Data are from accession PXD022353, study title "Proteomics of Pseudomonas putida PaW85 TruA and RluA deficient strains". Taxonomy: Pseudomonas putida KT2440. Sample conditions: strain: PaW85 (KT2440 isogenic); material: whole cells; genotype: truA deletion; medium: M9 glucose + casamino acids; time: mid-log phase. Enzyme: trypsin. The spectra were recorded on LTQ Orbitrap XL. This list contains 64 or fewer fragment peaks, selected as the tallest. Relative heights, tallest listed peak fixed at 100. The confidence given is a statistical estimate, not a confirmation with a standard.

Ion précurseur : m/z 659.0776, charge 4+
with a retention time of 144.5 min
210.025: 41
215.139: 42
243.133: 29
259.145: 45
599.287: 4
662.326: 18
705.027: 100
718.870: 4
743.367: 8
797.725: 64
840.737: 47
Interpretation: IEYDPNRTAHIALLC(cam)YADGERR - probable, 90%
Error: -0.1 ppm | Share of listed intensity explained: 90% | Bonds covered: 7 of 21
Marked peaks: 705.027: y18+++, 797.725: y20+++, 840.737: y21+++, 259.145: y4++, 215.139: a2, 243.133: b2, 662.326: y11++, 743.367: y19+++, 718.870: y12++, 599.287: b10++